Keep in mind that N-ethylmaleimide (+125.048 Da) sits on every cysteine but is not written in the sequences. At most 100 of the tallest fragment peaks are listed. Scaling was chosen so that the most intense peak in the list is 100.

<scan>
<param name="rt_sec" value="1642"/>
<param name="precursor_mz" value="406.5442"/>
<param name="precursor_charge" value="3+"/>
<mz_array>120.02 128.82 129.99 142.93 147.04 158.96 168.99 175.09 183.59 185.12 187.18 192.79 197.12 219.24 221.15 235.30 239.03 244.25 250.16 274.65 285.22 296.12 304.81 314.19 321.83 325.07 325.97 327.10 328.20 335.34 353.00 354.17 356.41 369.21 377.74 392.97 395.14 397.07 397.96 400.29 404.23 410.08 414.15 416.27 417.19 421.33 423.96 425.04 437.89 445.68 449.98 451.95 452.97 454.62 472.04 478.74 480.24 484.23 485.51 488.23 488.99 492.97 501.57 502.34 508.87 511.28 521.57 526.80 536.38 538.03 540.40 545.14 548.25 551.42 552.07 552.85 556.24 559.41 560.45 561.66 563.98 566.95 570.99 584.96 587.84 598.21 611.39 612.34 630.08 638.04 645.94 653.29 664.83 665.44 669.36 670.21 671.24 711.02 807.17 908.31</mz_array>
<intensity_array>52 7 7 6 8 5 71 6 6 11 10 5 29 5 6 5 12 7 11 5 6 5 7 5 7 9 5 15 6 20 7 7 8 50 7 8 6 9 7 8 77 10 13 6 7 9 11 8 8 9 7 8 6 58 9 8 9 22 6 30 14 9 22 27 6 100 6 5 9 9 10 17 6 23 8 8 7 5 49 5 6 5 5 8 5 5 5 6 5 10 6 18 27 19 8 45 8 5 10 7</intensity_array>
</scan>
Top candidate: PVITHWDHGR (almost certain, 99%)
Modifications: none
Elemental formula: C55H80N18O14
Monoisotopic mass: 1216.6101 Da
Specificity: one end was not made by the enzyme
Order not shown by the fragments: H8-G9
Annotation: {"y1 +R": 175.09, "y3 +HG": 369.21, "y3^2": 185.12, "y4 +D": 484.23, "y5 +W": 670.21, "y6 +H": 807.17, "y6^2": 404.23, "y7 +T": 908.31, "y7^2": 454.62, "y8^2 +I": 511.28, "y9^2 +V": 560.45, "b2 +PV": 197.12, "b5 +ITH": 548.25, "a2": 168.99, "y5+i": 671.24}

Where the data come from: Proteolysis was carried out with trypsin. Instrument: Orbitrap Fusion Lumos (fragmentation by HCD). The fragment scans are low resolution (about ±0.5 m/z).